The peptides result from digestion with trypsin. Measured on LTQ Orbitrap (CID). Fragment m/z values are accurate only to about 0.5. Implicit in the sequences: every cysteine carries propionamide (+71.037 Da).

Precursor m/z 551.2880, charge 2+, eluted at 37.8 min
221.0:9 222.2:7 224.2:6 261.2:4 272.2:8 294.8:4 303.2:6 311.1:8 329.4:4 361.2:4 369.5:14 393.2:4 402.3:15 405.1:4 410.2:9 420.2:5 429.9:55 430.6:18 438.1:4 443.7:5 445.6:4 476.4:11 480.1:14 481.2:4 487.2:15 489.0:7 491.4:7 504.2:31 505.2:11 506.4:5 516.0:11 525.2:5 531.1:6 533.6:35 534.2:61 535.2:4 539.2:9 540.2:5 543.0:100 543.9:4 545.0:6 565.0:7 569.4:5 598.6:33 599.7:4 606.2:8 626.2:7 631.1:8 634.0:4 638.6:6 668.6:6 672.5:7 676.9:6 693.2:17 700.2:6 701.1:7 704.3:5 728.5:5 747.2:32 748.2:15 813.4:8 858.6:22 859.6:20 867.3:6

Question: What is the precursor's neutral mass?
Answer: It is 1100.561 Da, since (m/z − 1.00728) × 2 gives that value.

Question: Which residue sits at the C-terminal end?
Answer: Arginine, R.

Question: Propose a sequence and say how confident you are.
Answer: AGDPYPVINR (confidence 98%)

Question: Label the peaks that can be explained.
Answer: 272.2 (y2-NH3); 402.3 (y3); 429.9 (y7++); 487.2 (y8++ or b5-NH3); 504.2 (b5); 505.2 (b5 M+1); 516.0 (y9++); 598.6 (y5); 599.7 (y5 M+1); 813.4 (b8); 858.6 (y7)

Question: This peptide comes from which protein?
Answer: Peptidase S8/S53 domain-containing protein (CPZ25_018230, A0A4P9CC40), residues 711 to 720.

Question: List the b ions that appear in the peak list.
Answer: b5 and b8.

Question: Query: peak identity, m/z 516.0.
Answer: m/z 516.0 is labelled y9++, which refers to the last 9 residues (GDPYPVINR), charge 2+.

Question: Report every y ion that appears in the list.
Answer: y3, y5, y7 and y9.